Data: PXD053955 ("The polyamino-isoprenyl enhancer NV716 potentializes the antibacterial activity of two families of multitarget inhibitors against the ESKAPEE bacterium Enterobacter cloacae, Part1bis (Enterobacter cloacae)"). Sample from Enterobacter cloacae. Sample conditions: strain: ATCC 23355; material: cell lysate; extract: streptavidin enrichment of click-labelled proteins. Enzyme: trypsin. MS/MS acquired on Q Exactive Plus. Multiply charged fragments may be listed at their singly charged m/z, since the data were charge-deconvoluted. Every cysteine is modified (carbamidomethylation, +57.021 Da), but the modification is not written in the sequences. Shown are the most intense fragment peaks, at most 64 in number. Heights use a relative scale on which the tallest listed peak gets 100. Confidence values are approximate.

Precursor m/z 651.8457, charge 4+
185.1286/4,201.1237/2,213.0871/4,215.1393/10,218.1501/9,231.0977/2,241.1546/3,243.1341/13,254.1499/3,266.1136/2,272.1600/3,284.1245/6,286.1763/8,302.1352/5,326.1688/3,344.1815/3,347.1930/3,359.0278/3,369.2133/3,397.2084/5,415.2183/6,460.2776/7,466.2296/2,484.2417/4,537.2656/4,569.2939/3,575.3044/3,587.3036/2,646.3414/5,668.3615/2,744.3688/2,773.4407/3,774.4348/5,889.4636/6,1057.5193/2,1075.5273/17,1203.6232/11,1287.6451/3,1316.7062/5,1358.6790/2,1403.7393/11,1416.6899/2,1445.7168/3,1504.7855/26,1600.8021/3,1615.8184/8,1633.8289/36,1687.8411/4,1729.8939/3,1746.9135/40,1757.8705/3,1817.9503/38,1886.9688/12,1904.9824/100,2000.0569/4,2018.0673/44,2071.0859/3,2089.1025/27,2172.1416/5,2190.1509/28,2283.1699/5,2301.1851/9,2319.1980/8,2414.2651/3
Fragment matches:
| m/z | ion |
|---|---|
| 1904.9824 | y18 |
| 2018.0673 | y19 |
| 1746.9135 | y16 |
| 1817.9503 | y17 |
| 1633.8289 | y15 |
| 2190.1509 | y21 |
| 2089.1025 | y20 |
| 1504.7855 | y14 |
| 1075.5273 | y10 |
| 243.1341 | int IE |
| 1886.9688 | y18-H2O |
| 1403.7393 | y13 |
| 1203.6232 | y11 |
| 215.1393 | int IE-CO |
| 2301.1851 | y22-H2O |
| 218.1501 | y2 |
| 1615.8184 | y15-H2O |
| 2319.1980 | y22 |
| 286.1763 | b3 |
| 460.2776 | y4 |
| 284.1245 | int ETA-H2O |
| 889.4636 | y8 |
| 415.2183 | b4 |
| 1316.7062 | y12 |
| 397.2084 | b4-H2O |
| 2172.1416 | y21-H2O |
| 774.4348 | y7 |
| 646.3414 | y6 |
| 302.1352 | int ETA |
| 2000.0569 | y19-H2O |
| 213.0871 | int ET-H2O |
| 185.1286 | int AI |
| 272.1600 | int ALS |
| 344.1815 | int IET |
| 2414.2651 | y23-H2O |
| 2071.0859 | y20-H2O |
| 347.1930 | y3 |
| 1729.8939 | y16-NH3 |
| 575.3044 | y5 |
| 569.2939 | b6-H2O |
| 254.1499 | int ALS-H2O |
| 326.1688 | int IET-H2O |
| 201.1237 | y2-NH3 |
| 231.0977 | int ET |
| 1057.5193 | y10-H2O |
| 587.3036 | b6 |
Top hit: TAIETALSALETSLKGEDKADIEAK
Confidence: 0.99
Close rivals: none
Theoretical neutral mass: 2603.3542 Da
Intensity explained: 91%
Species: Enterobacter cloacae
Measured neutral mass: 2603.354 Da
Order not fixed by the main ion series: T1-I3, G16-E17, A24-K25